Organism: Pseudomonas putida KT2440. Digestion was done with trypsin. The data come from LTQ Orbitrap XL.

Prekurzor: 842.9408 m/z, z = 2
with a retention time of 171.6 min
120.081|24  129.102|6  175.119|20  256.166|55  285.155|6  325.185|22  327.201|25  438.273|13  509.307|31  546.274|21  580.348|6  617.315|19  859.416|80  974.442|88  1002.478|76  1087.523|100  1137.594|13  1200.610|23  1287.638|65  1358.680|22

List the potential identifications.
AALAASLLDGGQAGQWR
Confidence in the match: 99%
Competing matches: -

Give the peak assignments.
1087.523 -> y10+; 974.442 -> y9+; 859.416 -> y8+; 1287.638 -> y12+; 256.166 -> b3+; 327.201 -> b4+; 1200.610 -> y11+; 1358.680 -> y13+; 546.274 -> y4+; 175.119 -> y1+; 617.315 -> y5+; 580.348 -> b7-H2O+

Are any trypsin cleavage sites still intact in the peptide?
Zero missed sites.

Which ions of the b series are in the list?
b3 and b4.

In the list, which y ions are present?
y1, y4, y5, y8, y9, y10, y11, y12 and y13.

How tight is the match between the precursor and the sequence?
By calculation the m/z is 842.9419, which means an error of -1.3 ppm.